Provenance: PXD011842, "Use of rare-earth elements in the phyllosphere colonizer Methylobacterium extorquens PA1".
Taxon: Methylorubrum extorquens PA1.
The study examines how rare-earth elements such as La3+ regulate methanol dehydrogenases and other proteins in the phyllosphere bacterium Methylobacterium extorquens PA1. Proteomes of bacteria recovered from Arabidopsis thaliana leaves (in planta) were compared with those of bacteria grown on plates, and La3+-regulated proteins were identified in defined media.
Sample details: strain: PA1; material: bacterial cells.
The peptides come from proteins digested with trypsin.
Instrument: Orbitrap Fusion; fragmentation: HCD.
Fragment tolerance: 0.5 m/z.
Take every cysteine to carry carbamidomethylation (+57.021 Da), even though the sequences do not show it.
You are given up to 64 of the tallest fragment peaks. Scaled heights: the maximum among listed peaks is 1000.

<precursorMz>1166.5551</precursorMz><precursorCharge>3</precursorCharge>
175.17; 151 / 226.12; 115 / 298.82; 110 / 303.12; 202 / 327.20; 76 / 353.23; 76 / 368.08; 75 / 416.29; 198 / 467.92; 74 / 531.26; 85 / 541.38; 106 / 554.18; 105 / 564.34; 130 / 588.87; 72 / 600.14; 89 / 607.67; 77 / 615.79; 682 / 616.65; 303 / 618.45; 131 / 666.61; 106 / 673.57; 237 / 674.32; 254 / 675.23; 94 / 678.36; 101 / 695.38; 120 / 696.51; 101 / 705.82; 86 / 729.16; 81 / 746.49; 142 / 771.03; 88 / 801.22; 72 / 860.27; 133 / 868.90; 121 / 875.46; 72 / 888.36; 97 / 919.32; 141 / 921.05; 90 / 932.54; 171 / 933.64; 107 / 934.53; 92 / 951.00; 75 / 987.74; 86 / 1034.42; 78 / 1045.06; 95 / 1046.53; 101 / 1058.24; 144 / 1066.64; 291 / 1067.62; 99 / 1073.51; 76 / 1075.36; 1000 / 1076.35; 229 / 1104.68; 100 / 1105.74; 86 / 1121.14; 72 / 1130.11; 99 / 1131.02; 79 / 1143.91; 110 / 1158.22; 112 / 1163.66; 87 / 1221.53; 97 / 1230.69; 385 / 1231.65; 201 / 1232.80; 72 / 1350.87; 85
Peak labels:
- 175.17: y1
- 303.12: y2
- 416.29: y3
- 531.26: y4
- 564.34: b6-H2O
- 615.79: y11 2+
- 618.45: y5
- 678.36: b7-NH3
- 695.38: b7
- 746.49: y6
- 875.46: y7
- 932.54: y8
- 933.64: y8 iso1
- 1046.53: y9
- 1075.36: y20 2+
- 1104.68: b11-H2O
- 1105.74: b11-H2O iso1
- 1130.11: y21-H2O 2+
- 1230.69: y11
- 1231.65: y11 iso1
Rank 1: ELGPQGITVNLVQPGSTDTDMNPSNGEQSDLQR - 0.90
PTMs: none | Elemental formula: C143H233N43O57S | Bond coverage: 12 of 32